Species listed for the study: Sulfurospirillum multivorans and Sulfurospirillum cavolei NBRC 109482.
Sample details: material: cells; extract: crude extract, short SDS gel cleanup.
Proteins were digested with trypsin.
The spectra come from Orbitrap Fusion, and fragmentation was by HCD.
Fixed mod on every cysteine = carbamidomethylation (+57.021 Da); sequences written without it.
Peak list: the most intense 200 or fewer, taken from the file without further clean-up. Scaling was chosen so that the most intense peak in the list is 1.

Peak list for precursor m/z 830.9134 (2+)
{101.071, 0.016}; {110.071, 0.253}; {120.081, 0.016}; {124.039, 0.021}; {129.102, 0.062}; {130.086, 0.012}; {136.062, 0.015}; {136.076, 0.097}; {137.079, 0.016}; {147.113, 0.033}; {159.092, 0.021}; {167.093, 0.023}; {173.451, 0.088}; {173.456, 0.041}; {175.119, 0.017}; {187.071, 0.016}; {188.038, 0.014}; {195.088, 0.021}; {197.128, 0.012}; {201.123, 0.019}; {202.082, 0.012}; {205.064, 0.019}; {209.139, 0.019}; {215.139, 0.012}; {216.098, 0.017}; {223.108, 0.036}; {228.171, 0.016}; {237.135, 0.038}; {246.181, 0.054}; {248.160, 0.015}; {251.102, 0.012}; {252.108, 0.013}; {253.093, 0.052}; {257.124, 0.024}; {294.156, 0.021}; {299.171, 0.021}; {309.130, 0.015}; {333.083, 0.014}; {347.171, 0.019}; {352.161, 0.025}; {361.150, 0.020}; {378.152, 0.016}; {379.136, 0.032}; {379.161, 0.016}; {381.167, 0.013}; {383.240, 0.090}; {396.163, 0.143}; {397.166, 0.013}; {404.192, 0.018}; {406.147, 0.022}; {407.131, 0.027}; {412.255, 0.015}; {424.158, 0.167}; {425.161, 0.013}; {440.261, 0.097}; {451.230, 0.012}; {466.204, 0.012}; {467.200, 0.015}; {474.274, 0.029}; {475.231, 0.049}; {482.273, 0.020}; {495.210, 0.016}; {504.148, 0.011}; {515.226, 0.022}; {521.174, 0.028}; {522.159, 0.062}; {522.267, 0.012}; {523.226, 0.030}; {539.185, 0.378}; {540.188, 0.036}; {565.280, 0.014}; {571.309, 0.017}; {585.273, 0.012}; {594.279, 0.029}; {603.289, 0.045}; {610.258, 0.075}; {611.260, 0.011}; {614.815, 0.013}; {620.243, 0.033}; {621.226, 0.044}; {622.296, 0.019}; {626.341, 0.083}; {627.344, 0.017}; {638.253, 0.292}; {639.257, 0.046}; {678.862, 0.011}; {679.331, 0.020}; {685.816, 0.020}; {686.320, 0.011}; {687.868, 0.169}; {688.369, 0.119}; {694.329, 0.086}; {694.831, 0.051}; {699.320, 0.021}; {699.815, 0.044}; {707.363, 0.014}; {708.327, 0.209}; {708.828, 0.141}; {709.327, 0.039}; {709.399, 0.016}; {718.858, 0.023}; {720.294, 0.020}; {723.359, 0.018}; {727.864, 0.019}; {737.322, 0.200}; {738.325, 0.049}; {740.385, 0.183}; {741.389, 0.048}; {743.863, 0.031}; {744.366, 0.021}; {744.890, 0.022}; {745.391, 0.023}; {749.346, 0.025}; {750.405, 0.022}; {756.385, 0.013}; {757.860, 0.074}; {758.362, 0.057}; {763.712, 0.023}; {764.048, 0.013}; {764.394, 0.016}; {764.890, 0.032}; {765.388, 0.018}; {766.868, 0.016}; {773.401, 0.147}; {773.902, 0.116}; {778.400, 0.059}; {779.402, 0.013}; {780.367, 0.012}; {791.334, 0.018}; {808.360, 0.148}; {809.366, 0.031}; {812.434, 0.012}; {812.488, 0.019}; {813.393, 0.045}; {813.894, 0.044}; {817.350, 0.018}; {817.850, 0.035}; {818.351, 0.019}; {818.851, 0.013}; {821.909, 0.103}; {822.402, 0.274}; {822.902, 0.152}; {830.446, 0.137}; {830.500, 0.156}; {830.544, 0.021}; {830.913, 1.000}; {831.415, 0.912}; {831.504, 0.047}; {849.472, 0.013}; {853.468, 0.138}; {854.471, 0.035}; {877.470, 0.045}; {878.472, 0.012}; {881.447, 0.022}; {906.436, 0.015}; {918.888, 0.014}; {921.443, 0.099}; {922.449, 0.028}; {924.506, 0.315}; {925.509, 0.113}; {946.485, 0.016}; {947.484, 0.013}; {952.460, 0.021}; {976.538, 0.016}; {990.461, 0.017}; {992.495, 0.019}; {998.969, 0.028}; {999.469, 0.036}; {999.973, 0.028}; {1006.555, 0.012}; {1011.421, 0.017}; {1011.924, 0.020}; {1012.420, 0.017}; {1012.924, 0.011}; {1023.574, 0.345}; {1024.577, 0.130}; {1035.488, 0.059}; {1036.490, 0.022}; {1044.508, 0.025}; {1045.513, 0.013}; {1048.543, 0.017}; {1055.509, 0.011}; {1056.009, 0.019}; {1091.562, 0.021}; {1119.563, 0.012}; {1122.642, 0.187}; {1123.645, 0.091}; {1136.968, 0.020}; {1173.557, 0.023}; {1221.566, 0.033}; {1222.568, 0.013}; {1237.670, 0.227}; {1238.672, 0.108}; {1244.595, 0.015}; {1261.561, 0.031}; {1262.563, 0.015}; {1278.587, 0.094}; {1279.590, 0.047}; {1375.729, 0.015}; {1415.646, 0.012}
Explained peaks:
ion	m/z
p++	830.913
p++ 13C	831.415
b5	539.185
y9	1023.574
y8	924.506
b6	638.253
p-NH3++	822.402
immonium H	110.071
y11	1237.670
b13++	708.327
b7	737.322
y10	1122.642
y6	740.385
y12++	687.868
b4	424.158
p-NH3++ 13C	822.902
b8	808.360
y14++	773.401
a4	396.163
b13++ 13C	708.828
y7	853.468
y9 13C	1024.577
y12++ 13C	688.369
y14++ 13C	773.902
y8 13C	925.509
y11 13C	1238.672
p-H2O++	821.909
b9	921.443
y4	440.261
b12	1278.587
y10 13C	1123.645
y3	383.240
y5	626.341
a6	610.258
b14++	757.860
y1-H2O	129.102
b5-NH3	522.159
b10	1035.488
b14++ 13C	758.362
y2	246.181
int HD	253.093
b7 13C	738.325
y6 13C	741.389
b12 13C	1279.590
b6 13C	639.257
b6-NH3	621.226
b13-NH3++	699.815
a7	709.327
int HV	237.135
b5 13C	540.188
y7 13C	854.471
b11	1221.566
y1	147.113
b6-H2O	620.243
y14-NH3++	764.890
b8 13C	809.366
b12-NH3	1261.561
b5-H2O	521.174
b9 13C	922.449
b4-NH3	407.131
b14-NH3++	749.346
int HDV	352.161
y13++ 13C	745.391
int GH-CO	167.093
y13++	744.890
b4-H2O	406.147
b10 13C	1036.490
int AIN	299.171
int GH	195.088
int GHV	294.156
immonium W	159.092
b13-H2O++	699.320
b7-NH3	720.294
int HV-CO	209.139
y6-NH3	723.359
y14-NH3++ 13C	765.388
b8-NH3	791.334
y5 13C	627.344
y2-H2O	228.171
y14-H2O++	764.394
int NWGH	495.210
b12-NH3 13C	1262.563
int GNH	309.130
b11 13C	1222.568
int WGH	381.167
b4 13C	425.161
a4 13C	397.166
int NH	252.108
y1-NH3	130.086
int NHDV	466.204
a8	780.367
int HDVV	451.230
y9-NH3	1006.555
b13	1415.646
y12-H2O++	678.862
a6 13C	611.260
Possible identities:
1. DGNHDVVAINWGHVK (99%)
Molecular formula: C73H109N23O22
Monoisotopic mass: 1659.8118 Da
Intensity explained: 77%
Backbone bonds with an ion: 14 of 14
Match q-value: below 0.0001
Protein: ATP synthase epsilon chain (atpC, A0AA86ALE6)
Organism: Sulfurospirillum multivorans